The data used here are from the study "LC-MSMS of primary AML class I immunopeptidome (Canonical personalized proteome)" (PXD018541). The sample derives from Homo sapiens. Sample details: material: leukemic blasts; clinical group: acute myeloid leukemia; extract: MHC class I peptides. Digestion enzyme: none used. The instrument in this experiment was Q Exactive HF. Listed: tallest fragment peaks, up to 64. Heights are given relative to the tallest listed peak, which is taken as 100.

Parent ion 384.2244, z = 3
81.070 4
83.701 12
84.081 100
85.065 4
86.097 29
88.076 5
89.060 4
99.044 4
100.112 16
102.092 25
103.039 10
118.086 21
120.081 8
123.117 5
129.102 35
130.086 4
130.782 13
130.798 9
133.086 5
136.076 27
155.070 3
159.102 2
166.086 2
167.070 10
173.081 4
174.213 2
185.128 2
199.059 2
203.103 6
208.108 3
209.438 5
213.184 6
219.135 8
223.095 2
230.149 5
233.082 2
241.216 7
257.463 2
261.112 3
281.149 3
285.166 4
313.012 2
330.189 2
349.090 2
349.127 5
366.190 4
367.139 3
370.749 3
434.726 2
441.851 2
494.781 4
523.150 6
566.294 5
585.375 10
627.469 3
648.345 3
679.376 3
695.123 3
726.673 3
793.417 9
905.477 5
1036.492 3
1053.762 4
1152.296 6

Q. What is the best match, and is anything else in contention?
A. KTKNIREYV
Certainty: firm, 99%
Other possibilities: nothing close

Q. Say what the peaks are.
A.
mz,ion
84.081,K-NH3 immonium
86.097,L/I immonium
118.086,y1
136.076,Y immonium
230.149,b2
281.149,y2
566.294,y4
585.375,b5
679.376,y5
793.417,y6

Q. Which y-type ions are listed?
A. y1, y2, y4, y5 and y6.